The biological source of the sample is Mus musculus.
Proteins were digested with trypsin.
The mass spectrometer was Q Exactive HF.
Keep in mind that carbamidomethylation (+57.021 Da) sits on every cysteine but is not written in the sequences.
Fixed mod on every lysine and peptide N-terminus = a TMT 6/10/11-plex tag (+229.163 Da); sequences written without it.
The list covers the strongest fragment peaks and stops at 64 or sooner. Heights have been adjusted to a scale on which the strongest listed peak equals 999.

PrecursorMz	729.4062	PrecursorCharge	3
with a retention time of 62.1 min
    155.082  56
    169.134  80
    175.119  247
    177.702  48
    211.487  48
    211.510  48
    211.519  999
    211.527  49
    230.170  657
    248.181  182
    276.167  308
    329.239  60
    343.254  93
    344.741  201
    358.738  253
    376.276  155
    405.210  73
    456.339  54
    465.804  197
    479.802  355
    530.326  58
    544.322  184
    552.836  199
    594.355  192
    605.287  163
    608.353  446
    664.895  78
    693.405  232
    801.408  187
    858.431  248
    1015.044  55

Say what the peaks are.
ion	m/z
y1	175.119
y2	276.167
y3	405.210
y5	605.287
y7	801.408
y8	858.431
b2++	358.738
b4++	479.802
b5++	544.322
b6++	608.353
b7++	664.895
b8++	693.405
internal-GP	155.082
cleaved tag	230.170

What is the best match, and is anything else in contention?
KELEEQLGPVAEETR
ID confidence: firm

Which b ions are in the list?
b2, b4, b5, b6, b7 and b8.